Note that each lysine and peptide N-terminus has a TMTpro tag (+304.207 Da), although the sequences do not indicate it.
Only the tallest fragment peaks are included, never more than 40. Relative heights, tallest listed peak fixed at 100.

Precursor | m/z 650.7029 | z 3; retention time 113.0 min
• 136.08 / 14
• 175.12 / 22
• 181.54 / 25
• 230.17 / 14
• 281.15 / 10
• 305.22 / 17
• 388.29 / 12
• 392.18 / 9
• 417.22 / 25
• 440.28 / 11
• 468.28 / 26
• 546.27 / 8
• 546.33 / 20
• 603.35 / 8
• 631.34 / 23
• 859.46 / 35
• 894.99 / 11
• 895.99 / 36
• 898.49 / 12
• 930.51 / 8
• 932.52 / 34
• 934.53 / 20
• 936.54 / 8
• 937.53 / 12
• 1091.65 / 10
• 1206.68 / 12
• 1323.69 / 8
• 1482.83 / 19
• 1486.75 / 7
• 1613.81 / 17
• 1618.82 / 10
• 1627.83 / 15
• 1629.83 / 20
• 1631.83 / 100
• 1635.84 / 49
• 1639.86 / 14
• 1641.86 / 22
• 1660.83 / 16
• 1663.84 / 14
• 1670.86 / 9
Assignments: y1 +R = 175.12 | y3 +NQ = 417.22 | y4 +E = 546.27 | y6 +LK = 1091.65 | y6 2+ = 546.33 | y7 +D = 1206.68 | y9 +YL = 1482.83 | b1 +Y = 468.28 | b2 +Y = 631.34 | b4 +LD = 859.46 | a1 = 440.28 | a2 = 603.35 | internal YLD = 392.18 | Y immonium = 136.08 | tag ion = 305.22
Possible peptides:
* YYLDLKENQR - high, 99%
Modifications: only the fixed ones | Calculated mass: 1949.0868 Da | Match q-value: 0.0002 | Precursor neutral mass: 1949.087 Da | Residues whose order the peaks leave open: L5-K6, N8-Q9

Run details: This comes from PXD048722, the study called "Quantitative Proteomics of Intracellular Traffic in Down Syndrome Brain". The sample analysed here came from Mus musculus. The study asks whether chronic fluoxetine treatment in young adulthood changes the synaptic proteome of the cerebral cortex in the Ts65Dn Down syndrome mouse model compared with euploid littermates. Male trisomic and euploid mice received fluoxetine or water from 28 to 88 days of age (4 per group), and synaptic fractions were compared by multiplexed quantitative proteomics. Sample conditions: strain: Ts65Dn x B6C3F1 offspring; material: cerebral cortex synaptic fraction; extract: Triton-insoluble synaptic fraction. The protein sample was treated with trypsin for digestion. Measurements were performed with Orbitrap Fusion as the instrument.